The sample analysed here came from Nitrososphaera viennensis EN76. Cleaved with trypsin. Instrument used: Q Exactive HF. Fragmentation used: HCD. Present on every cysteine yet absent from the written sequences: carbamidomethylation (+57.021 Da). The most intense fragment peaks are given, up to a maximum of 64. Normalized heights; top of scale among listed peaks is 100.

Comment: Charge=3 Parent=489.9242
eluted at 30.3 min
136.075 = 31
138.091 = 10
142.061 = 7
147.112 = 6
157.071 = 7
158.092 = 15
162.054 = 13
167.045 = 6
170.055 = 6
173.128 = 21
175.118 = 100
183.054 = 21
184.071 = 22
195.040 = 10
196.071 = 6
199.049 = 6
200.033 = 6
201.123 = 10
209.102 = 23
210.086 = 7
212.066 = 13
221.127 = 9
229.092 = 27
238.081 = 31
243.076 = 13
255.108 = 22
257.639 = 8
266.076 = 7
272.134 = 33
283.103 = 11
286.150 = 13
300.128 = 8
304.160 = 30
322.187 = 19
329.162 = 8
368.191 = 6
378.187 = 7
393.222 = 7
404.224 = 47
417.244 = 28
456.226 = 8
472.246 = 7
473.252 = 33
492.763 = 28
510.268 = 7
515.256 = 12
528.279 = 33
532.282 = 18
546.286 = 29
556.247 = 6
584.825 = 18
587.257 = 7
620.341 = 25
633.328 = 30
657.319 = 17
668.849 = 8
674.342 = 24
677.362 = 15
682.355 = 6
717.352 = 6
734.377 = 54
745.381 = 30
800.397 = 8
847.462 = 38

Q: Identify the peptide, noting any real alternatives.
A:
#1 NNALAHITTQGATR [0.99]

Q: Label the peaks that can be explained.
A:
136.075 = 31 unassigned
138.091 = 10 unassigned
142.061 = 7 unassigned
147.112 = 6 unassigned
157.071 = 7 unassigned
158.092 = 15 y1-NH3
162.054 = 13 unassigned
167.045 = 6 unassigned
170.055 = 6 unassigned
173.128 = 21 unassigned
175.118 = 100 y1
183.054 = 21 unassigned
184.071 = 22 unassigned
195.040 = 10 unassigned
196.071 = 6 unassigned
199.049 = 6 unassigned
200.033 = 6 unassigned
201.123 = 10 unassigned
209.102 = 23 internal AH
210.086 = 7 unassigned
212.066 = 13 b2-NH3
221.127 = 9 unassigned
229.092 = 27 b2
238.081 = 31 unassigned
243.076 = 13 unassigned
255.108 = 22 unassigned
257.639 = 8 y5-H2O++
266.076 = 7 unassigned
272.134 = 33 a3
283.103 = 11 b3-NH3
286.150 = 13 unassigned
300.128 = 8 b3
304.160 = 30 unassigned
322.187 = 19 internal LAH
329.162 = 8 unassigned
368.191 = 6 unassigned
378.187 = 7 unassigned
393.222 = 7 internal ALAH
404.224 = 47 y4
417.244 = 28 unassigned
456.226 = 8 unassigned
472.246 = 7 unassigned
473.252 = 33 unassigned
492.763 = 28 y9++
510.268 = 7 unassigned
515.256 = 12 y5-NH3
528.279 = 33 y10++
532.282 = 18 y5
546.286 = 29 unassigned
556.247 = 6 unassigned
584.825 = 18 y11++
587.257 = 7 unassigned
620.341 = 25 y12++
633.328 = 30 y6
657.319 = 17 unassigned
668.849 = 8 y13-NH3++
674.342 = 24 unassigned
677.362 = 15 y13++
682.355 = 6 unassigned
717.352 = 6 y7-NH3
734.377 = 54 y7
745.381 = 30 unassigned
800.397 = 8 unassigned
847.462 = 38 y8